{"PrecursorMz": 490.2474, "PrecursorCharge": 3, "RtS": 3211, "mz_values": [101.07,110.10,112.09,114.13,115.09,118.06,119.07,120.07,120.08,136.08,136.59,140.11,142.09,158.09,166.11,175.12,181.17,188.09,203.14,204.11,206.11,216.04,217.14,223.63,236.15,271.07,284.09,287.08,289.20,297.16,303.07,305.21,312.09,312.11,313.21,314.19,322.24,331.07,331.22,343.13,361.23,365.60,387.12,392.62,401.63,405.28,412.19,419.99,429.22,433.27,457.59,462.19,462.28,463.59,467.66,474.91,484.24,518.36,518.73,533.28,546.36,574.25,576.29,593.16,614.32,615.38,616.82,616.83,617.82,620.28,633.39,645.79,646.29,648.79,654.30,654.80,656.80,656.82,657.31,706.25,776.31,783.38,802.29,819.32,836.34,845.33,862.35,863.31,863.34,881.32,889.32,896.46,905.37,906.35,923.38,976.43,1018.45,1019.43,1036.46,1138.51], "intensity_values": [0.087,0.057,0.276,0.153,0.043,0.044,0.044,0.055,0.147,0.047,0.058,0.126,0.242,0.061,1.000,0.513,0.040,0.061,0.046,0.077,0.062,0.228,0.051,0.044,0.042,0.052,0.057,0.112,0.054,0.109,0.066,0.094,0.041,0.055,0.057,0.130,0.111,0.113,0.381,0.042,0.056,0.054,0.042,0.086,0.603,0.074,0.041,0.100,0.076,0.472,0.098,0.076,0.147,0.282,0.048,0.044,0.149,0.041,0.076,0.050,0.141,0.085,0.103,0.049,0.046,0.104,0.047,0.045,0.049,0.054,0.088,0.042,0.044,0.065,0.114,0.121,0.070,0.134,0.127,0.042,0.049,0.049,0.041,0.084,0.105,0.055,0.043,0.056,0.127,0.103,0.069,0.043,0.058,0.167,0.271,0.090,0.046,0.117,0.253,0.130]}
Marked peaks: Q immonium at 101.07, R-NH3 immonium at 112.09, F immonium at 120.08, Y immonium at 136.08, y1-NH3+ at 158.09, y2++ at 166.11, y1+ at 175.12, Y(ph) immonium at 216.04, y3++ at 223.63, y4++ at 297.16, int. SY(ph)-CO at 303.07, tag ion at 305.21, y2-H2O+ at 313.21, y2-NH3+ at 314.19, int. SY(ph) at 331.07, y2+ at 331.22, a1+ at 405.28, y3-NH3+ at 429.22, b1+ at 433.27, precursor-H3PO4+++ at 457.59, y6++ at 462.19, precursor-H2O+++ at 484.24, a2+ at 518.36, y7++ at 518.73, b2+ at 546.36, y4-NH3+ at 576.29, int. SY(ph)FD at 593.16, b3-H2O+ at 615.38, b3+ at 633.39, y5-NH3+ at 819.32, y5+ at 836.34, y6-H2O+ at 905.37, y6-NH3+ at 906.35, y6+ at 923.38, y7-H2O+ at 1018.45, y7-NH3+ at 1019.43, y7+ at 1036.46, b6+ at 1138.51
What it could be:
1. (tmtpro)-QLSY(ph)FDRR [very strong, 99%]
Modifications: a TMTpro tag on the N-terminus and phosphorylation on Y4; Formula: C56[13C]7H99N16[15N]2O20P; Matched intensity: 55%; Bond coverage: 7 of 7; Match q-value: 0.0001; Taxon: Homo sapiens

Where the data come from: Origin (species): Homo sapiens. Digest: trypsin. These are HCD spectra acquired on Orbitrap Exploris 480.